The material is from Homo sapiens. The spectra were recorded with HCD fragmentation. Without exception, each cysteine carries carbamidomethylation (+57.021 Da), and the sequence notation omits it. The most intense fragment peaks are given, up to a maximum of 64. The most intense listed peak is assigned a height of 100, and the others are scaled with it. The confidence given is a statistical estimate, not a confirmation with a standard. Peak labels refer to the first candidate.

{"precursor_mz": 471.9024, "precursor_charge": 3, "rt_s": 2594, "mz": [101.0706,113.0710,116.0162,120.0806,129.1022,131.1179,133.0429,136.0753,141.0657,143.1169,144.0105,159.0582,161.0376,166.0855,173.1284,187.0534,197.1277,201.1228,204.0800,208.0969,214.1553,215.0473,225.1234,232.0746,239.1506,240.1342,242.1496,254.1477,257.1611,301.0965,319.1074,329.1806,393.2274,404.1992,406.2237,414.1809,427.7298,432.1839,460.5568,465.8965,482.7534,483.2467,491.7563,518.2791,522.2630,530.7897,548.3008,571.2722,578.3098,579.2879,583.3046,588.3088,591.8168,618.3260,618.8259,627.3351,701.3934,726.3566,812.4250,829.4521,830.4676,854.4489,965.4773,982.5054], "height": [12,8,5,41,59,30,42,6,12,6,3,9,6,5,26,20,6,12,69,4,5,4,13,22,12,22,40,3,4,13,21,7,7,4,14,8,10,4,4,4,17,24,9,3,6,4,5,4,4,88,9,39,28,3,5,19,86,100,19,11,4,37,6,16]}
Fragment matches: 166.0855: y1 +F | 393.2274: y3 +RA | 522.2630: y4 +E | 579.2879: y5 +G | 726.3566: y6 +F | 854.4489: y7 +K | 427.7298: y7^2+ | 982.5054: y8 +Q | 491.7563: y8^2+ | 548.3008: y9^2+ +L | 591.8168: y10^2+ +S | 627.3351: y11^2+ +A | 232.0746: b2 +CA | 319.1074: b3 +S | 432.1839: b4 +L | 965.4773: y8-17 | 482.7534: y8-18^2+ | 483.2467: y8-17^2+ | 583.3046: y10-17^2+ | 618.3260: y11-18^2+ | 618.8259: y11-17^2+ | 301.0965: b3-18 | 414.1809: b4-18 | 133.0429: a1 | 204.0800: a2 | 404.1992: a4 | 465.8965: precursor-18^3+ | 173.1284: internal SL-28 | 201.1228: internal SL | 214.1553: internal LQ-28 | 242.1496: internal LQ | 257.1611: internal QK | 329.1806: internal SLQ | 101.0706: immonium Q | 120.0806: immonium F
Assignment: CASLQKFGERAF [near certain]
PTMs: only the fixed ones; Precursor error: -1.2 ppm; Matched intensity: 63%; From protein: Albumin (ALB, P02768); Observed mass: 1412.685 Da